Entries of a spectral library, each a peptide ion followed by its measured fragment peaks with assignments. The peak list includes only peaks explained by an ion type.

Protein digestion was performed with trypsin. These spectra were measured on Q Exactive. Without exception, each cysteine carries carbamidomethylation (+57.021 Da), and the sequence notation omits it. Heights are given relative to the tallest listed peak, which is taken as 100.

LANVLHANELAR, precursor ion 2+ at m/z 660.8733
* m_z 110.072 | rel 35.4 | id H immonium
* m_z 157.134 | rel 12.8 | id a2
* m_z 158.092 | rel 10.1 | id y1-NH3
* m_z 175.119 | rel 100.0 | id y1
* m_z 185.129 | rel 17.6 | id b2
* m_z 285.155 | rel 5.4 | id int. ANV
* m_z 299.172 | rel 32.4 | id b3
* m_z 351.205 | rel 8.4 | id b7-H2O²⁺
* m_z 602.331 | rel 7.0 | id y5
* m_z 673.364 | rel 25.0 | id y6
* m_z 810.423 | rel 45.9 | id y7
* m_z 923.508 | rel 23.0 | id y8
Match confidence: very high

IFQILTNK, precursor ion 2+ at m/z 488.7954
* m_z 120.081 | rel 100.0 | id F immonium
* m_z 129.103 | rel 45.7 | id y1-H2O
* m_z 130.087 | rel 16.2 | id y1-NH3
* m_z 147.113 | rel 27.5 | id y1
* m_z 233.165 | rel 39.0 | id a2
* m_z 244.130 | rel 4.7 | id y2-NH3
* m_z 261.157 | rel 22.1 | id b2
* m_z 362.204 | rel 17.3 | id y3
* m_z 389.217 | rel 7.9 | id b3
* m_z 475.286 | rel 15.7 | id y4
* m_z 588.373 | rel 12.8 | id y5
* m_z 699.407 | rel 11.0 | id b6-NH3
* m_z 716.431 | rel 14.3 | id b6
* m_z 812.475 | rel 5.4 | id b7-H2O
* m_z 863.496 | rel 9.9 | id y7
Match confidence: very high

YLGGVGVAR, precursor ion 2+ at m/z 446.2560
* m_z 136.076 | rel 100.0 | id Y immonium
* m_z 143.118 | rel 1.4 | id int. LG-CO
* m_z 158.092 | rel 1.8 | id y1-NH3
* m_z 171.113 | rel 1.5 | id int. LG
* m_z 175.119 | rel 10.8 | id y1
* m_z 214.118 | rel 1.6 | id int. GGV
* m_z 228.134 | rel 1.8 | id int. LGG
* m_z 229.130 | rel 3.4 | id y2-NH3
* m_z 246.157 | rel 1.9 | id y2
* m_z 249.160 | rel 45.5 | id a2
* m_z 271.141 | rel 3.0 | id int. GGVG
* m_z 277.155 | rel 4.7 | id b2
* m_z 385.219 | rel 1.3 | id y4-NH3
* m_z 402.246 | rel 8.1 | id y4
* m_z 501.317 | rel 2.2 | id y5
* m_z 558.335 | rel 4.5 | id y6
* m_z 598.334 | rel 2.1 | id y7-NH3
* m_z 615.358 | rel 58.6 | id y7
* m_z 728.441 | rel 8.7 | id y8
Match confidence: very high